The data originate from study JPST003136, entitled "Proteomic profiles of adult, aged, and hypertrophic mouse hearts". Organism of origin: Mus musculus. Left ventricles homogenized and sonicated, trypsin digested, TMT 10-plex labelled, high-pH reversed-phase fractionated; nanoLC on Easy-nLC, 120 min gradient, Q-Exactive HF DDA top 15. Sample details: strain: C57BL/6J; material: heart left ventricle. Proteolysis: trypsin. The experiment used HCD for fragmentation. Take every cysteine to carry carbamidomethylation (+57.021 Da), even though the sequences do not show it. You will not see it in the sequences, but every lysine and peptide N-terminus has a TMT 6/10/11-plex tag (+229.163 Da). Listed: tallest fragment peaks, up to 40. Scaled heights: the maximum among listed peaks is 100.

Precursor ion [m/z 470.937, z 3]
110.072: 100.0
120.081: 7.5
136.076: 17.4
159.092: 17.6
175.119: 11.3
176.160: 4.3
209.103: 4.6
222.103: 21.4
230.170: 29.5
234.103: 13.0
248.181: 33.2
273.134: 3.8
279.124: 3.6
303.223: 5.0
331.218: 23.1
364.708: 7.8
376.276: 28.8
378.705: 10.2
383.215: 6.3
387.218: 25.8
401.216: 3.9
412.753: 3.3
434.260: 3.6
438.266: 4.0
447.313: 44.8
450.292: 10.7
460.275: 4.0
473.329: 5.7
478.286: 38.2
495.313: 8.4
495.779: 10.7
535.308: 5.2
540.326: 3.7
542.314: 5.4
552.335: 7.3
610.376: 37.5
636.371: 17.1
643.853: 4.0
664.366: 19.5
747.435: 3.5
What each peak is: 110.072 imm. H, 447.313 y2, 478.286 b2, 610.376 y3, 230.170 whole tag, 376.276 y1, 331.218 b1, 664.366 b3, 159.092 imm. W, 136.076 imm. Y, 636.371 a3, 450.292 a2, 120.081 imm. F, 303.223 a1, 460.275 b2-H2O, 401.216 b4++, 747.435 y4
Best candidate: TFWHYAK
Estimated probability: 99%
Modifications: only the fixed ones | Chemical formula: C64[13C]8H101N13[15N]2O14 | Theoretical neutral mass: 1409.7862 Da | Cleavages seen: 6 of 6 | Peptide ends: one end was not made by the enzyme | Order not shown by the fragments: none